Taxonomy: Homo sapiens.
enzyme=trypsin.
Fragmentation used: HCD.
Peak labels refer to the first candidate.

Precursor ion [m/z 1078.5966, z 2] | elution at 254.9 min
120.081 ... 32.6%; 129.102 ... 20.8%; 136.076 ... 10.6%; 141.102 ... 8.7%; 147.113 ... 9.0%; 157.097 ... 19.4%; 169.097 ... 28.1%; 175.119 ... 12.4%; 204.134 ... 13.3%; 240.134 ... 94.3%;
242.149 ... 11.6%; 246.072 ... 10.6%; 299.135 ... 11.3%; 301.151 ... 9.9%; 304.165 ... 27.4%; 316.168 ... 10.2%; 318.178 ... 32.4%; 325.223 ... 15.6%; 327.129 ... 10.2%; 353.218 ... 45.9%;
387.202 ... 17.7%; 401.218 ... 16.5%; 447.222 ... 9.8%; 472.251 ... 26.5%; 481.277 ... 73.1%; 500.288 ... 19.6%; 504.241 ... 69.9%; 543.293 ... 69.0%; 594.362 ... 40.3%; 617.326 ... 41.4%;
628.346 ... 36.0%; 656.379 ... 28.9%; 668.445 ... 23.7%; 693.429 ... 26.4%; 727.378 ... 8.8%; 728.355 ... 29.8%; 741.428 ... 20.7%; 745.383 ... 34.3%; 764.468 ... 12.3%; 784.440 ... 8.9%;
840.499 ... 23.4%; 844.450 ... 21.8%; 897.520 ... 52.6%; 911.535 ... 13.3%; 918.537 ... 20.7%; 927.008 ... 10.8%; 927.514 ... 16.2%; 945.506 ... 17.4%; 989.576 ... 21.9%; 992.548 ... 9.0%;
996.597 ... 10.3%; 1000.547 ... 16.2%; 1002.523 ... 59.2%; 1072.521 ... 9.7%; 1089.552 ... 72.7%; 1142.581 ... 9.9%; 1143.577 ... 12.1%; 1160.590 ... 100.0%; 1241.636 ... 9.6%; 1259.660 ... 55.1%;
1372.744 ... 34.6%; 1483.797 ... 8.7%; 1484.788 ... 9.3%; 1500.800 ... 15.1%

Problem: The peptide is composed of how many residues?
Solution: 21 residues.

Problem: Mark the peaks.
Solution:
y1 +K	147.113
y2 +G	204.134
y3 +N	318.178
y4 +E	447.222
y5 +G	504.241
y6 +L	617.326
y7 +Q	745.383
y8 +V	844.450
y9 +T	945.506
y10 +G	1002.523
y11 +S	1089.552
y12 +A	1160.590
y13 +V	1259.660
y14 +L	1372.744
y15 +Q	1500.800
y19^2+	927.008
y20^2+ +F	1000.547
b1 +[+43.0058]-I	157.097
b2 +F	304.165
b3 +P	401.218
b4 +A	472.251
b5 +A	543.293
b6 +L	656.379
b7 +Q	784.440
b8 +L	897.520
b9 +V	996.597
y3-NH3	301.151
y7-H2O	727.378
y7-NH3	728.355
y11-NH3	1072.521
y12-H2O	1142.581
y12-NH3	1143.577
y13-H2O	1241.636
a1	129.102
PA-CO internal	141.102
PA internal	169.097
PAA internal	240.134
LQ internal	242.149
FPA internal	316.168
PAAL internal	353.218
FPAA internal	387.202
PAALQ internal	481.277
PAALQL internal	594.362
imm. F	120.081
y19^2+ isotope	927.514

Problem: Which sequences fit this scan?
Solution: [+43.0058]-IFPAALQLVASGTVQLGENGK
Confidence: firm

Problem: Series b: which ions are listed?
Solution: b1, b2, b3, b4, b5, b6, b7, b8 and b9.

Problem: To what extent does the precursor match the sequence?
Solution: The expected m/z is 1078.5891, making the error +6.9 ppm.